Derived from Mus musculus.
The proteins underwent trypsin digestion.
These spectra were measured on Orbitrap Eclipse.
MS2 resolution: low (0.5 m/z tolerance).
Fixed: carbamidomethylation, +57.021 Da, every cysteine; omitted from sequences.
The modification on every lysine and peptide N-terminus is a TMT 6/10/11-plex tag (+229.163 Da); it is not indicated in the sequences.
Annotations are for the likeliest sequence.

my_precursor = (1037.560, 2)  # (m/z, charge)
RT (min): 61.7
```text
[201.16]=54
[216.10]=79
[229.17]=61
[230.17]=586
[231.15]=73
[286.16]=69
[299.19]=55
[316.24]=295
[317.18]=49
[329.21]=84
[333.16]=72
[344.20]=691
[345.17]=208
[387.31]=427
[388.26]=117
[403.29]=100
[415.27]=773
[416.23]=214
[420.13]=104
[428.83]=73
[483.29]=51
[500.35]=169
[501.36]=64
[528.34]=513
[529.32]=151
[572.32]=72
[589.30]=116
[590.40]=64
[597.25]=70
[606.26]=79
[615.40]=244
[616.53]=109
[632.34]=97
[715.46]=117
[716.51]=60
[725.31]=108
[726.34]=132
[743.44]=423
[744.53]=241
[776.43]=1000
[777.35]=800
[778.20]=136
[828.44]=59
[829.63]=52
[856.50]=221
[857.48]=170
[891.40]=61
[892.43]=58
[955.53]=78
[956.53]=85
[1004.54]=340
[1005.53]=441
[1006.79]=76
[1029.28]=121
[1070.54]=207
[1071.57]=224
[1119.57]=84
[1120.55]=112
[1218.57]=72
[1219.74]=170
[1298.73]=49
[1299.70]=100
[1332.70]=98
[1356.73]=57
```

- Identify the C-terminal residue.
  Arginine, i.e. R.

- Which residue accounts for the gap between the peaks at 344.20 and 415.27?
  Delta = 71.07; match: alanine (A) (residue mass 71.04).

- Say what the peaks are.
  333.16 is y3 +GTR, 420.13 is y4 +S, 606.26 is y5 +W, 776.43 is y7 +GI, 891.40 is y8 +D, 1004.54 is y9 +I, 1119.57 is y10 +D, 1218.57 is y11 +V, 344.20 is b1 +N, 415.27 is b2 +A, 528.34 is b3 +L, 615.40 is b4 +S, 743.44 is b5 +Q, 856.50 is b6 +I, 955.53 is b7 +V, 1070.54 is b8 +D, 1298.73 is b10 +ID, 403.29 is y4-NH3, 589.30 is y5-NH3, 597.25 is b4-H2O, 725.31 is b5-H2O, 726.34 is b5-NH3, 316.24 is a1, 387.31 is a2, 500.35 is a3, 715.46 is a5, 828.44 is a6, 416.23 is b2+i, 529.32 is b3+i, 616.53 is b4+i, 744.53 is b5+i

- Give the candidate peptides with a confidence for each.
  NALSQIVDIDGIWSGTR, 99%

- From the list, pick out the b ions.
  b1, b2, b3, b4, b5, b6, b7, b8 and b10.